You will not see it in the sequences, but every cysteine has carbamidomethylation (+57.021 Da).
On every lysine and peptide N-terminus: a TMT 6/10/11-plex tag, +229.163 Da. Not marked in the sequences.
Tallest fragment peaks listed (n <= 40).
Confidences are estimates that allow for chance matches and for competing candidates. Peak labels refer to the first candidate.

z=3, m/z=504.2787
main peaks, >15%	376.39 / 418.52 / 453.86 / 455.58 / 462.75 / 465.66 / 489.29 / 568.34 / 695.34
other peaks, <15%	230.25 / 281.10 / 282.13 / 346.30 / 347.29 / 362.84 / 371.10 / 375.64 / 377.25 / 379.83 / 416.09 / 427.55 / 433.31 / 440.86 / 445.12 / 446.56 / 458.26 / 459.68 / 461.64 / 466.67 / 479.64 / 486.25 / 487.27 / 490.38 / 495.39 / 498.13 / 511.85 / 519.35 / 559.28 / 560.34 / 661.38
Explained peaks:
376.39,y1
489.29,y2 or b3
462.75,b8-H3PO4^2+ or y7-H3PO4^2+
568.34,b4-H2O or b9^2+
519.35,b9-H3PO4^2+
427.55,b7-H3PO4^2+
560.34,y3
661.38,y4
379.83,y5^2+
559.28,b9-H2O^2+
Peptide: TSAPS[Phospho]PTALK
Match probability: 85%
Other contenders: TS[Phospho]APSPTALK (prob. 5%); T[Phospho]SAPSPTALK (prob. 5%)
The fragments leave the site open.
PTMs: phosphorylation on S5
Chemical formula: C58[13C]8H114N13[15N]2O22P
Theoretical neutral mass: 1509.8210 Da
Cleavages seen: 4 of 9
Protein: Enhancer of polycomb homolog 2 (EPC2, Q52LR7)
Location: 750-759
Precursor neutral mass: 1509.814 Da
Residues the ladder does not order: T1-S5, A8-L9

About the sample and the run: The sample analysed here came from Homo sapiens. Conditions of this sample: strain: HEK293T; material: cells; extract: phosphopeptide enrichment (Fe-NTA); fraction: 6. Protease for the digest: trypsin. Instrument: Orbitrap Fusion Lumos (fragmentation by CID). Low-resolution MS/MS; allow 0.5 m/z on fragment masses.